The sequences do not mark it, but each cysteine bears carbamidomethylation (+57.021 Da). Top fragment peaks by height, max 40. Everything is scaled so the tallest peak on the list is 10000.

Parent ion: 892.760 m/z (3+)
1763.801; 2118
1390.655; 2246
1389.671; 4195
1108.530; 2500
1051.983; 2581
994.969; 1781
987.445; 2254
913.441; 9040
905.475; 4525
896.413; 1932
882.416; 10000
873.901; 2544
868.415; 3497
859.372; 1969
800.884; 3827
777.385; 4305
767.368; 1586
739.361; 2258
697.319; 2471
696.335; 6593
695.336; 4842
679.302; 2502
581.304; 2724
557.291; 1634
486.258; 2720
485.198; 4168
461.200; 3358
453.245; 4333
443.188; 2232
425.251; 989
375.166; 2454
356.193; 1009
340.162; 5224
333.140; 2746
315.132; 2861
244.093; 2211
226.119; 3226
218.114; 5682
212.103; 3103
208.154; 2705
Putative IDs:
  KLEDAGYKPSANDPNYPQNLQDAQ	99%
Modified residues: none
Monoisotopic mass: 2675.2463 Da
Explained intensity: 83%
Backbone bonds with an ion: 12 of 23
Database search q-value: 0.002
Precursor neutral mass: 2675.258 Da
Annotation: 218.114 is y2 | 333.140 is y3 | 461.200 is y4 | 913.441 is y8 | 486.258 is b4 | 557.291 is b5 | 777.385 is b7 | 905.475 is b8 | 453.245 is b8(2+) | 1389.671 is b13 | 695.336 is b13(2+) | 800.884 is b15(2+) | 1763.801 is b16 | 882.416 is b16(2+) | 994.969 is b18(2+) | 1051.983 is b19(2+) | 1108.530 is b20(2+) | 315.132 is y3-H2O | 443.188 is y4-H2O | 896.413 is y8-NH3 | 873.901 is b16-NH3(2+) | 212.103 is internal-PN | 226.119 is internal-PQ | 244.093 is internal-QD | 340.162 is internal-PQN | 356.193 is internal-QNL | 375.166 is internal-PNY | 485.198 is internal-PSAND | 581.304 is internal-PQNLQ | 696.335 is internal-PQNLQD

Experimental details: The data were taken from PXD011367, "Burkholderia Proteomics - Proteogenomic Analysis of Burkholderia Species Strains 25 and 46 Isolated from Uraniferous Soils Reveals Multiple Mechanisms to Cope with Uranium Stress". The sample comes from Burkholderia sp. H5.7(2011). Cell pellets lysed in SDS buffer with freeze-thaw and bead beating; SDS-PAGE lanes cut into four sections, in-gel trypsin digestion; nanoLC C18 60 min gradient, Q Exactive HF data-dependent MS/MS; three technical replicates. Sample conditions: strain: SRS-46; genome: SAMN08567954; material: cells; treatment: uranyl nitrate; dose: 1000 µM uranium; time: 1 day; medium: 4 M medium with 0.04% yeast extract. Peptides were produced with trypsin as the protease.